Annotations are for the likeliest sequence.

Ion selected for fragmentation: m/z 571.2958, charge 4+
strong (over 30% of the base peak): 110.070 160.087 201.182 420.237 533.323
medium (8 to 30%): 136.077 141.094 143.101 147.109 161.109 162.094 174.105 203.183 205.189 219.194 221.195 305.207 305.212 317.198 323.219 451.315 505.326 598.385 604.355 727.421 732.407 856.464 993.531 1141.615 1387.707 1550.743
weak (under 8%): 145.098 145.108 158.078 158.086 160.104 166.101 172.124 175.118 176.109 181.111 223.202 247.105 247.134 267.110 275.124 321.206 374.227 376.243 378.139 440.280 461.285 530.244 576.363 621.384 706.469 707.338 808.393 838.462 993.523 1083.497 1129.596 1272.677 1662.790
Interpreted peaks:
m/z 110.070: immonium H
m/z 136.077: immonium Y
m/z 275.124: int(HH)
m/z 305.212: whole tag
m/z 420.237: b1
m/z 451.315: y1
m/z 505.326: a2
m/z 533.323: b2
m/z 576.363: a3
m/z 598.385: y2
m/z 604.355: b3
m/z 727.421: y3
m/z 732.407: b4
m/z 838.462: y4-H2O
m/z 856.464: y4
m/z 993.531: y5
m/z 1272.677: y8
m/z 1387.707: y9
m/z 1550.743: y10
Match: (+304.21)-DLAQYDAAHHEEFK(+304.21), 0.99
Elemental formula: C88[13C]14H152N26[15N]2O31; Theoretical neutral mass: 2281.1589 Da; Backbone bonds with an ion: 11 of 13; Protein: Nucleobindin-1 (Nucb1, Q02819); Order taken from the database: A7-H9

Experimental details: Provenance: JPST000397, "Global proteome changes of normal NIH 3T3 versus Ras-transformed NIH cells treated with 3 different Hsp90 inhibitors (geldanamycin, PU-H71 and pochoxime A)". This sample is of Mus musculus origin. Sample conditions: material: cultured fibroblast cells; time: 24 h treatment; medium: DMEM with 10% fetal bovine serum; mixed in run: normal NIH-3T3 and Ras-transformed NIH-3T3 cells treated with vehicle (DMSO), geldanamycin, PU-H71 or pochoxime A. The enzyme used for digestion was trypsin. The instrument in this experiment was TripleTOF 5600.